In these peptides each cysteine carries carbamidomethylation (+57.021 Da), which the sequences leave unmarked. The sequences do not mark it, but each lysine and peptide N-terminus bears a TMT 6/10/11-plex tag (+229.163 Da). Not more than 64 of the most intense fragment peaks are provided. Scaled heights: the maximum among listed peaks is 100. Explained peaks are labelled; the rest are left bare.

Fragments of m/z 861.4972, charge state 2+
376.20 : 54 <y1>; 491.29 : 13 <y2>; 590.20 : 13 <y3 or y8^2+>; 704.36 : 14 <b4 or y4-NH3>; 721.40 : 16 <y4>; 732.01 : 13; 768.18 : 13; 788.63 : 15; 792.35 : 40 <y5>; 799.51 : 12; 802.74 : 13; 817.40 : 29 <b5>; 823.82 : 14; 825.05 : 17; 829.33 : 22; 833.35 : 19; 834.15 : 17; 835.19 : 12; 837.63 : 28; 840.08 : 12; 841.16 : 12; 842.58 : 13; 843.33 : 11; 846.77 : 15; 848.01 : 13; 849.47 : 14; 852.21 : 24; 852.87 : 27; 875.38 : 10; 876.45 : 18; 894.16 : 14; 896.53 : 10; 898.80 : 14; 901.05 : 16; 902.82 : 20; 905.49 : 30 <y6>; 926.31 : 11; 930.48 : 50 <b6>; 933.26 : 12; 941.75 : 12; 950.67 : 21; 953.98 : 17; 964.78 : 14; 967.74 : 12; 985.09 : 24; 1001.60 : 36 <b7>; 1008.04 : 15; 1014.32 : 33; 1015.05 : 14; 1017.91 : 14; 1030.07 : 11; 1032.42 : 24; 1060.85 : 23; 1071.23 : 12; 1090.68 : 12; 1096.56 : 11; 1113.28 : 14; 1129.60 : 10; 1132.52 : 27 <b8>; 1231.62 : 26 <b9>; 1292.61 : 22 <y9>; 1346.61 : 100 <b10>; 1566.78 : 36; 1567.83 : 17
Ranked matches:
1. SLNCIIAMVDK (prob. 0.90)
Modifications: only the fixed ones | Mass error: +10.3 ppm | Intensity explained: 37% | Backbone bonds with an ion: 7 of 10 | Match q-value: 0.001 | Taxon: Homo sapiens | Precursor neutral mass: 1720.980 Da

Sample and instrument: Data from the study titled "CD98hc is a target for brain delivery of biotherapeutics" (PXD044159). The analysed material came from Homo sapiens. Proteolytic enzyme: trypsin. The measurements used Orbitrap Fusion as the mass spectrometer and CID for fragmentation. Fragment tolerance: 0.5 m/z.